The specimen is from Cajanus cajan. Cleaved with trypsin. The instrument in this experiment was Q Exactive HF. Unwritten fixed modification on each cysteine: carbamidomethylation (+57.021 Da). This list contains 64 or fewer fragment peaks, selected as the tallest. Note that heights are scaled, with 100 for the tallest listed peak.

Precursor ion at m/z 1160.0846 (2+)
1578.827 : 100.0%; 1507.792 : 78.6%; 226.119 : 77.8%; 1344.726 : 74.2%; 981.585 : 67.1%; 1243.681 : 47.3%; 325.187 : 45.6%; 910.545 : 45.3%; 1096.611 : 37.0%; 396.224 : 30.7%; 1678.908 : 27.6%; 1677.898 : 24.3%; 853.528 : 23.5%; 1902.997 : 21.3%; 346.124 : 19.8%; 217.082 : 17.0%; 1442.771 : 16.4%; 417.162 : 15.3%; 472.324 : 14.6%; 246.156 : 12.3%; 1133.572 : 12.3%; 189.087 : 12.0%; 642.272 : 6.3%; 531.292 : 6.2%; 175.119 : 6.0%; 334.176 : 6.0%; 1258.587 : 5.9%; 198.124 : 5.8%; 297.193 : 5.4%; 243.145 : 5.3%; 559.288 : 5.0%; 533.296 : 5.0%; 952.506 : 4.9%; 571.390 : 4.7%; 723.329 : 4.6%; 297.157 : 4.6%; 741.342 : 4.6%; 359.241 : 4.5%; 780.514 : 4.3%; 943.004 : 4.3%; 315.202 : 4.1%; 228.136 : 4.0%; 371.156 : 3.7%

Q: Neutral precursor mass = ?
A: Neutral mass = 2 × (m/z − 1.00728) = 2318.155 Da.

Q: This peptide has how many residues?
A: Peptide length = 22 residues.

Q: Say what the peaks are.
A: 175.119 y1, 246.156 y2, 359.241 y3, 472.324 y4, 571.390 y5, 853.528 y8, 910.545 y9, 981.585 y10, 1096.611 y11, 1243.681 y12, 1344.726 y13, 1507.792 y14, 1578.827 y15, 1677.898 y16, 1902.997 y18, 217.082 b2, 346.124 b3, 417.162 b4, 642.272 b6, 741.342 b7, 943.004 y18-H2O++, 723.329 b7-H2O, 189.087 a2, 198.124 internal PQ-CO, 226.119 internal PQ, 228.136 internal QV, 297.157 internal APQ, 325.187 internal PQV, 334.176 internal VAY, 396.224 internal APQV, 559.288 internal PQVAY, 1678.908 y16 13C

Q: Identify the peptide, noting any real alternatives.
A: SEEAPQVAYTFDAGPNAVLIAR, 99%

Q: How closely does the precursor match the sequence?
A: Theory gives m/z 1160.0844; the error is then +0.2 ppm.

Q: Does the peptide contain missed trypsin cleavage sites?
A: Missed sites: 0.